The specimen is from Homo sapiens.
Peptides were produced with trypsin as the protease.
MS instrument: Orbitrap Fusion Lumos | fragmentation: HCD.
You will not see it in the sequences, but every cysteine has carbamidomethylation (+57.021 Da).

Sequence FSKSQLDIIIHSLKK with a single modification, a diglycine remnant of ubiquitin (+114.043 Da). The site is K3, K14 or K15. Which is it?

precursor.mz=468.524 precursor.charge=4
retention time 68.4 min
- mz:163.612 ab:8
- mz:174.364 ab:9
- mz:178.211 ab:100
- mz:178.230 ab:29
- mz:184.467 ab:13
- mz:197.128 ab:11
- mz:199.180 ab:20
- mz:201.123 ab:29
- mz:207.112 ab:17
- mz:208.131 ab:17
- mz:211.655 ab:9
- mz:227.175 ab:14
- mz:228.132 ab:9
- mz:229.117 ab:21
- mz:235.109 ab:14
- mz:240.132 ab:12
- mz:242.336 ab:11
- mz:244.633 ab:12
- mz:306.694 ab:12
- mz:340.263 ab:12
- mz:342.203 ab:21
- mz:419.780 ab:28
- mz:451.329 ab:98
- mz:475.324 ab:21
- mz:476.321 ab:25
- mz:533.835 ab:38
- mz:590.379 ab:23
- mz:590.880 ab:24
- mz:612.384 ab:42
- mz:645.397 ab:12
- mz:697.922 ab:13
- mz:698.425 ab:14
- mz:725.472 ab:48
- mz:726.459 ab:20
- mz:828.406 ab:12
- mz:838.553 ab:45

K3 is the site: FSK[GG]SQLDIIIHSLKK. y5+ at 612.384, y6+ at 725.472 and y7+ at 838.553 can be explained by K3 but not by K14. ion(s): y5+ at 612.384, y6+ at 725.472 and y7+ at 838.553 | fits: K3 | does not fit: K15.

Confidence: 0.99
Peak assignments:
- a2+, 207.112
- b2+, 235.109
- y5++, 306.694
- int(LDI), 342.203
- y7++, 419.780
- y4+, 475.324
- y8++, 476.321
- y9++, 533.835
- y10++, 590.379
- y10++ 13C, 590.880
- y5+, 612.384
- y11-H2O++, 645.397
- y12++, 697.922
- y12++ 13C, 698.425
- y6+, 725.472
- y7+, 838.553